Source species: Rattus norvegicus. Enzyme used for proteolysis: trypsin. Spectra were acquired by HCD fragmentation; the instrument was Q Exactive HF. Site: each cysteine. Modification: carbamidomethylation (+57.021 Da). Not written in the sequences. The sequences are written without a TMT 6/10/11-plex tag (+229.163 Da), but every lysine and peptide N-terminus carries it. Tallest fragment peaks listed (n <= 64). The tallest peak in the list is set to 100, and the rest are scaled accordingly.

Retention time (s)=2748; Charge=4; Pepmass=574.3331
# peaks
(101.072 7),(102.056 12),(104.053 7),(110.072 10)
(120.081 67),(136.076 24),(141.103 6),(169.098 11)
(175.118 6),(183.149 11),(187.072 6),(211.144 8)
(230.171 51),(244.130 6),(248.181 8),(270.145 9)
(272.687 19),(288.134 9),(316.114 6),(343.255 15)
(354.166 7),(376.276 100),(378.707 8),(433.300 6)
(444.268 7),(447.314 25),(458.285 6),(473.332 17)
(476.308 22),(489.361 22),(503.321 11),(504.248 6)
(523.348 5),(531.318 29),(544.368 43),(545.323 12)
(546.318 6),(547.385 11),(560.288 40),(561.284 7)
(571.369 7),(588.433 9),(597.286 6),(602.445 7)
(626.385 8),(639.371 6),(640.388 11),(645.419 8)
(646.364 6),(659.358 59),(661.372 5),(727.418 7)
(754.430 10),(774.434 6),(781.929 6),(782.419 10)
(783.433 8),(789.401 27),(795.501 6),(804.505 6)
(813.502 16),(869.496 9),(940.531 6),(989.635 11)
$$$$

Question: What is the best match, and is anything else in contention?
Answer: NTDVPIAGEEILPATPAK, 0.99

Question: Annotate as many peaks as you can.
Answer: 376.276 (y1), 447.314 (y2), 544.368 (y3), 272.687 (y3²⁺), 645.419 (y4), 813.502 (y6), 560.288 (b3), 659.358 (b4), 869.496 (b6), 940.531 (b7), 795.501 (y6-H2O), 270.145 (PAT internal), 316.114 (GEE internal), 597.286 (PIAGEE internal), 102.056 (Imm-E), 230.171 (whole tag)

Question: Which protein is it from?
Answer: Crystallin beta-gamma domain containing 1 (Crybg1, D3ZD79), residues 712 to 729; the same sequence is also encoded elsewhere (other genes: 1).

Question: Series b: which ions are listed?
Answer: b3, b4, b6 and b7.